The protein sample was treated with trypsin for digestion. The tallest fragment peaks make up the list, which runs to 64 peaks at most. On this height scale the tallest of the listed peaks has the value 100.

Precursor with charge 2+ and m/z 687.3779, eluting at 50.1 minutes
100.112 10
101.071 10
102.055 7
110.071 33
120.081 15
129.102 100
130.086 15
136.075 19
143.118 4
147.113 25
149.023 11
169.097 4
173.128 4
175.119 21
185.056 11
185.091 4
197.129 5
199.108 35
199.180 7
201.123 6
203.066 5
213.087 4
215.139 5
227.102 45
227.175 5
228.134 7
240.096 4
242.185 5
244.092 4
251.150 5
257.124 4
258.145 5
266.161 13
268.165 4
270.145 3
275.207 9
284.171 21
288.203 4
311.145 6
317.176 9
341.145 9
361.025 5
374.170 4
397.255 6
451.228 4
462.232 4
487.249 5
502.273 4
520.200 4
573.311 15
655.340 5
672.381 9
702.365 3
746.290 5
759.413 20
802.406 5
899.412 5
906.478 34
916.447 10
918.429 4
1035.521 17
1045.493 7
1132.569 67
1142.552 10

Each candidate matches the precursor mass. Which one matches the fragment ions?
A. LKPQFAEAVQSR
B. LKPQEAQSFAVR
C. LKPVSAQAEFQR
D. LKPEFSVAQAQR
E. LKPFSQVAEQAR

D, i.e. LKPEFSVAQAQR.

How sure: very strong
Interpreted peaks:
101.071 imm(Q)
102.055 imm(E)
120.081 imm(F)
175.119 y1
242.185 b2
258.145 int. SVA
374.170 int. PEF
502.273 y4
573.311 y5
672.381 y6
759.413 y7
906.478 y8
1035.521 y9
1132.569 y10
Looks chimeric with: DDPENFEEIHK (2+), giving y1 147.113, y2 284.171, y3 397.255, y5 655.340, y6 802.406, y7 916.447, y8 1045.493, y9 1142.552